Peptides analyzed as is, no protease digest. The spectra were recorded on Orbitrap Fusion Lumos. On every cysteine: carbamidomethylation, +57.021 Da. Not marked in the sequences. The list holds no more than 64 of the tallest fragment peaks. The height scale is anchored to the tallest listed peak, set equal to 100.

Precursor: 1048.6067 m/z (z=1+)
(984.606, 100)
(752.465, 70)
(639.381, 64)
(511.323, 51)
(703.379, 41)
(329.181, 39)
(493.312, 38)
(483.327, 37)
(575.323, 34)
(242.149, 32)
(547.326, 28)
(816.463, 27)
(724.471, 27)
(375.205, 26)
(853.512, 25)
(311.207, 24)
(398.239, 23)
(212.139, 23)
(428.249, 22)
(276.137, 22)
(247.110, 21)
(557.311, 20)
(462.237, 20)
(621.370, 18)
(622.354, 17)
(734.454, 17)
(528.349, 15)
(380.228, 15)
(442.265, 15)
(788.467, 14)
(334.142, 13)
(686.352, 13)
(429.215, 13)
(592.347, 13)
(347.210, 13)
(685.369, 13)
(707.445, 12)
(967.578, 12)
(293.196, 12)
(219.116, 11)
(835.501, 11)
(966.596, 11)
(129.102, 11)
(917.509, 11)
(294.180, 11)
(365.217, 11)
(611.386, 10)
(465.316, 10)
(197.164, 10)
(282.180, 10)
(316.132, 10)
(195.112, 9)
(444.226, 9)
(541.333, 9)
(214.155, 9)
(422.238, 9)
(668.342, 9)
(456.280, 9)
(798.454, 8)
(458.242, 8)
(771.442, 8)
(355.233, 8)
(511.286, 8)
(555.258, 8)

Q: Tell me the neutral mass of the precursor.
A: 1047.599 Da = 1 × (m/z − 1.00728).

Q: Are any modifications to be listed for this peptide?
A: Yes. What should be reported: oxidation on M2.

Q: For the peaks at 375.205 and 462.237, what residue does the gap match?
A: That is a gap of 87.032, so it matches serine (S) (residue mass 87.032).

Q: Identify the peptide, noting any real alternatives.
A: KM[+15.9949]VSIQITL
Chance of being right: 0.99

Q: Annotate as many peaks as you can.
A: 212.14 [b2-CH4SO]; 276.14 [b2]; 311.21 [b3-CH4SO]; 316.13 [internal-M[+15.9949]VS-H2O]; 329.18 [internal-SIQ]; 334.14 [internal-M[+15.9949]VS]; 347.21 [a3]; 355.23 [internal-IQI]; 375.21 [b3]; 398.24 [b4-CH4SO]; 428.25 [internal-VSIQ]; 442.27 [internal-SIQI]; 444.23 [b4-H2O]; 456.28 [y4-H2O]; 462.24 [b4]; 511.32 [b5-CH4SO]; 547.33 [a5]; 557.31 [b5-H2O]; 575.32 [b5]; 639.38 [b6-CH4SO]; 685.37 [b6-H2O]; 686.35 [b6-NH3]; 703.38 [b6]; 752.47 [b7-CH4SO]; 788.47 [a7]; 798.45 [b7-H2O]; 816.46 [b7]; 853.51 [b8-CH4SO]; 917.51 [b8]; 984.61 [precursor-CH4SO]